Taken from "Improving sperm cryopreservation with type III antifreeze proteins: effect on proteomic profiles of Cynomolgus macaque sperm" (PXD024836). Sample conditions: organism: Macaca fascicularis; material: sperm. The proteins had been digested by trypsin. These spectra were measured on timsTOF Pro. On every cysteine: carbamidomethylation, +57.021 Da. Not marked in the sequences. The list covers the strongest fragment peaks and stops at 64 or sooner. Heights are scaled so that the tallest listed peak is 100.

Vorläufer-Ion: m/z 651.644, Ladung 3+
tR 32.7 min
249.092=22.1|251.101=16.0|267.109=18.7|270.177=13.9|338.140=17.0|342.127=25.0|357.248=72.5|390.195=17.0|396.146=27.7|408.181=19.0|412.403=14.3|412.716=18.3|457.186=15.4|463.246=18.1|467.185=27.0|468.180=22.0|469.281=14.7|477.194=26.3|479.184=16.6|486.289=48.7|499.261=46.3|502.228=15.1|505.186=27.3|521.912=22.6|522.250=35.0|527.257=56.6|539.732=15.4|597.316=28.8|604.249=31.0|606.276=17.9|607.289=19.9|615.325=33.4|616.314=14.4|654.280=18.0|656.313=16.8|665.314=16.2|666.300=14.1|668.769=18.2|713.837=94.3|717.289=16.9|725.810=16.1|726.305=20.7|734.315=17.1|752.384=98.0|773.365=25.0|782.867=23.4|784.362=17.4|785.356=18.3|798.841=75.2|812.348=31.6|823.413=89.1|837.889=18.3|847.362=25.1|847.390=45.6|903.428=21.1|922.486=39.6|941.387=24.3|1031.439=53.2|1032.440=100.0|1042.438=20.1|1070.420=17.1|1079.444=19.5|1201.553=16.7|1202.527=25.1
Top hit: FLEHPEDYVAHEEPLK
Confidence in the match: 0.99
Chemical formula: C90H129N21O28
Explained intensity: 59%
Backbone bonds with an ion: 11 of 15
Neutral mass: 1951.910 Da
Order not shown by the fragments: L2-E3, E6-Y8, L15-K16
Marked peaks: 338.140 -> int. AHE | 342.127 -> int. PED | 357.248 -> y3 | 390.195 -> b3 | 396.146 -> int. HEE | 467.185 -> int. AHEE | 479.184 -> int. HPED | 486.289 -> y4 | 499.261 -> a4 | 505.186 -> int. PEDY | 521.912 -> y13 3+ | 522.250 -> y13 3+ iso1 | 527.257 -> b4 | 597.316 -> y5-H2O | 615.325 -> y5 | 656.313 -> y11-H2O 2+ | 665.314 -> y11 2+ | 713.837 -> y12 2+ | 734.315 -> b12 2+ | 752.384 -> y6 | 773.365 -> y13-H2O 2+ | 798.841 -> b13 2+ | 823.413 -> y7 | 837.889 -> y14-H2O 2+ | 847.362 -> b14 2+ | 903.428 -> y15 2+ | 922.486 -> y8 | 1031.439 -> b8 | 1201.553 -> b10